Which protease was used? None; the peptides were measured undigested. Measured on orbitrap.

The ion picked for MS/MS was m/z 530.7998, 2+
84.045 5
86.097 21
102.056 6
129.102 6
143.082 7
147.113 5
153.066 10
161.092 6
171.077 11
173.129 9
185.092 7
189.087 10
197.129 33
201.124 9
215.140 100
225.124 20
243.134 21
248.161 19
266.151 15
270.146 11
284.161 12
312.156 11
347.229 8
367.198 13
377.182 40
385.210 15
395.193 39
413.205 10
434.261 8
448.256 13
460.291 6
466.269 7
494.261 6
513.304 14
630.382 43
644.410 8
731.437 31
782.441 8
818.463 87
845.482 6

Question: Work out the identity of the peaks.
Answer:
147.113 y1
248.161 y2
347.229 y3
434.261 y4
630.382 y6
731.437 y7
818.463 y8
243.134 b2
129.102 y1-H2O
513.304 y5-H2O
225.124 b2-H2O
312.156 b3-H2O
413.205 b4-H2O
102.056 a1
215.140 a2
161.092 int ST-CO
171.077 int ST-H2O
173.129 int LS-CO
185.092 int PS
189.087 int ST
197.129 int VP
201.124 int LS
266.151 int VPS-H2O
284.161 int VPS
385.210 int STVP
84.045 immonium E-H2O
86.097 immonium L/I

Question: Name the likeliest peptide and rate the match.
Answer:
1. ELSTVPSVTK, 0.99

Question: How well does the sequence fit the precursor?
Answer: A theoretical m/z of 530.7979 puts the error at +3.6 ppm.

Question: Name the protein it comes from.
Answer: 28S rRNA (cytosine(4447)-C(5))-methyltransferase (NOP2, P46087), residues 660 to 669.

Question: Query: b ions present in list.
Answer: b2.

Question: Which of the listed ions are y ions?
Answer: y1, y2, y3, y4, y6, y7 and y8.